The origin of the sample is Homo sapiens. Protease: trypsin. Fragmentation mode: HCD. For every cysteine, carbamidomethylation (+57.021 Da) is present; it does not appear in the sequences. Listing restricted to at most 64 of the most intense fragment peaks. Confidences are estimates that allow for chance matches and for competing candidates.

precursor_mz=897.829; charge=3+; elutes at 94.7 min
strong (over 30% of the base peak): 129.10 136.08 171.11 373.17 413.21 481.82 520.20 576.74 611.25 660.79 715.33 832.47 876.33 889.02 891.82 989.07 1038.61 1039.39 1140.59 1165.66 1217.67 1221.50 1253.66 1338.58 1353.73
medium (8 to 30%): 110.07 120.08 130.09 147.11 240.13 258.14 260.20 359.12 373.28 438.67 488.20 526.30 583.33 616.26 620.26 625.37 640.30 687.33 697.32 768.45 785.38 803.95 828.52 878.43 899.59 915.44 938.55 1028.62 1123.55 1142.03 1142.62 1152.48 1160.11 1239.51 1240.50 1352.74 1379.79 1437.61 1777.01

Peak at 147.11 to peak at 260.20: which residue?
Here the gap is 113.09, a match for leucine or isoleucine (L/I) with its residue mass of 113.08.

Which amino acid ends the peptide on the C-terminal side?
Lysine, symbol K.

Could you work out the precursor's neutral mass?
Mass (neutral) 2690.465 Da, computed as (m/z − 1.00728) × 3.

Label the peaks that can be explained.
- y20++, 989.07
- precursor-H2O+++, 891.82
- y18++, 889.02
- y24++, 1217.67
- y11+, 1165.66
- y17++, 832.47
- y21++, 1038.61
- y1-H2O+, 129.10
- b6+, 715.33
- b3+, 373.17
- internal IG, 171.11
- b4+, 488.20
- b23++, 1160.11
- y10+, 1028.62
- y2+, 260.20
- b2-H2O+, 240.13
- b5+, 616.26
- y1+, 147.11
- b2+, 258.14
- y19++, 938.55
- y11++, 583.33
- y15++, 768.45
- b8+, 915.44
- y18+, 1777.01
- y13+, 1379.79
- immonium H, 110.07
- b6-H2O+, 697.32
- y3+, 373.28
- y16++, 803.95
- internal DDQ, 359.12
- a6+, 687.33
- y8+, 828.52
- y1-NH3+, 130.09

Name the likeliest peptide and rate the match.
[+42.0106]-SKDDQVTVIGAGVTLHEALAAAELLK
Estimated confidence: very likely, 85%
Runners-up: none of these (long shot, 15%)

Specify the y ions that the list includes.
y1, y2, y3, y8, y10, y11, y13, y15, y16, y17, y18, y19, y20, y21 and y24.

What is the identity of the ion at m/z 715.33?
The peak at m/z 715.33 belongs to b6+, i.e. the first 6 residues (SKDDQV), charge 1+.